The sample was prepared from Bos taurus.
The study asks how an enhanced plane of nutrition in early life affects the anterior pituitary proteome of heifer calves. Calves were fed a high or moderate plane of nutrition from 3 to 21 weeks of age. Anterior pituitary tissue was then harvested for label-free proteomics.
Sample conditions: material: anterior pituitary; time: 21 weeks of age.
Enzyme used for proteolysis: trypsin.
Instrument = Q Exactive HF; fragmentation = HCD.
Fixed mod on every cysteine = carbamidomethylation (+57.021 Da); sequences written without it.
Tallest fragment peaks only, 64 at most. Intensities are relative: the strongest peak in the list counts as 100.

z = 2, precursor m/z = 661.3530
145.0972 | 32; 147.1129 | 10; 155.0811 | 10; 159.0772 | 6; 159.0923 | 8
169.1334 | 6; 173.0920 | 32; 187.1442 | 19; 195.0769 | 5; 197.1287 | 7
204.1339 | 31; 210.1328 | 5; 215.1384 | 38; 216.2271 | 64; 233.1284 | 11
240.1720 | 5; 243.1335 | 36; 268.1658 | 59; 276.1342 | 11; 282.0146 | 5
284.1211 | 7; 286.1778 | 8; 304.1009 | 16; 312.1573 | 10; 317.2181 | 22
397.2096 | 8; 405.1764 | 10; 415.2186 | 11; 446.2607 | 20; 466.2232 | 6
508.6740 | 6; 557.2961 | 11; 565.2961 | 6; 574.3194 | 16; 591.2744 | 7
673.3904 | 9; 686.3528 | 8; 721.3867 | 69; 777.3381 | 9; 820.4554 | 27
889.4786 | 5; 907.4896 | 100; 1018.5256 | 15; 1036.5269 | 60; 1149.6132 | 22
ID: ATLESVFQELGK (confidence 0.99)
PTMs: none
Molecular formula: C59H96N14O20
Precursor error: -0.8 ppm
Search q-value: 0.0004
Protein match: Secretogranin-2 (SCG2, P20616)
Residues: 195-206
Peak assignments:
* 907.4896 = y8
* 721.3867 = y6
* 1036.5269 = y9
* 268.1658 = b3-H2O
* 215.1384 = internal TL
* 243.1335 = internal LE
* 173.0920 = b2
* 145.0972 = a2
* 204.1339 = y2
* 820.4554 = y7
* 317.2181 = y3
* 1149.6132 = y10
* 446.2607 = y4
* 187.1442 = internal TL-CO
* 574.3194 = y5
* 1018.5256 = y9-H2O
* 557.2961 = y5-NH3
* 276.1342 = internal FQ
* 415.2186 = b4
* 147.1129 = y1
* 405.1764 = internal FQE
* 155.0811 = b2-H2O
* 286.1778 = b3
* 397.2096 = b4-H2O
* 197.1287 = internal TL-H2O
* 889.4786 = y8-H2O